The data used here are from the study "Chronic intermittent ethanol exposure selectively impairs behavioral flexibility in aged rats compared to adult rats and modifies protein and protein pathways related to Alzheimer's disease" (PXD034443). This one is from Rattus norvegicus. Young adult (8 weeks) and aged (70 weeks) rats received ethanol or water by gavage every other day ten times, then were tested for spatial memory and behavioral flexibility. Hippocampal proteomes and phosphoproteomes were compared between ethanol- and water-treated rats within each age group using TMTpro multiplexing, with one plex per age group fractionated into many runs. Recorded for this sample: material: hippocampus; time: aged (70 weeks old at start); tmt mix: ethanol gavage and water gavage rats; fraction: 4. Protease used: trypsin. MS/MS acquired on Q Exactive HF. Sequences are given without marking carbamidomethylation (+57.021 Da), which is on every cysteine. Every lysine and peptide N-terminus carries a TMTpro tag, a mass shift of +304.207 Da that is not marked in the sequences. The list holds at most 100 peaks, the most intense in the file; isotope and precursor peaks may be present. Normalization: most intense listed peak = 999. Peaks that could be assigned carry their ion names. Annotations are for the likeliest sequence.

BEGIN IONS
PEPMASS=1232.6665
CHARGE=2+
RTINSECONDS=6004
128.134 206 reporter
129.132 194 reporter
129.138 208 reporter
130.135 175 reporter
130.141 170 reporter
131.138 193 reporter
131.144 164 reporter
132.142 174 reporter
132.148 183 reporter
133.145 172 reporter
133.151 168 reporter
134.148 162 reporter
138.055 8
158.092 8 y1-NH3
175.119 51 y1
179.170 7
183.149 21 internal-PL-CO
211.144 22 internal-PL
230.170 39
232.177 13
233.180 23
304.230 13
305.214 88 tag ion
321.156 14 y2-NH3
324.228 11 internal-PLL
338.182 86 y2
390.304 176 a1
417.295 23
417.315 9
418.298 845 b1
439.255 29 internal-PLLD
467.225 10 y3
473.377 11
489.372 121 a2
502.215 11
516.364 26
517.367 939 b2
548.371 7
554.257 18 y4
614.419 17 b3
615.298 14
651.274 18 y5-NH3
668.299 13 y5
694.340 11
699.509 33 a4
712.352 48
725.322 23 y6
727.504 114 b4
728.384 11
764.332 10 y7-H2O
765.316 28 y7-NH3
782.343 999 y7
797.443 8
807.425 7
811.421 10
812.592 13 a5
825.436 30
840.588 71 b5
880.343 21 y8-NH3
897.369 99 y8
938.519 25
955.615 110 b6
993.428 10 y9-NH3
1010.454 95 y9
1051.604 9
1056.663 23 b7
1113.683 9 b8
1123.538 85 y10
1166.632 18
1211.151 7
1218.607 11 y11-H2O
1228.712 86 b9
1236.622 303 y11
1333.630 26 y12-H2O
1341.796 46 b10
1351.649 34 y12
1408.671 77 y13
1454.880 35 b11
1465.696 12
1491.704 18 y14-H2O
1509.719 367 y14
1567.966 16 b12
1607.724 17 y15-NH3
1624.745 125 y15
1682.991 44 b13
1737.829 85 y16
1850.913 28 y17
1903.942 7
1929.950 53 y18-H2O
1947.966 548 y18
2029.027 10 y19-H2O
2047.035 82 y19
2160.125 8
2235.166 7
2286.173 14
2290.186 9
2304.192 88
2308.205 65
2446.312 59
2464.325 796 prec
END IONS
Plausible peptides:
* LVPLLDTGDIIIDGGNSEYR (0.99)
Formula: C103[13C]7H179N25[15N]2O36 | Theoretical neutral mass: 2463.3182 Da | Error: +0.1 ppm | Intensity explained: 93% | Bond coverage: 19 of 19 | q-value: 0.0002 | Neutral mass: 2463.318 Da | Residues the ladder does not order: none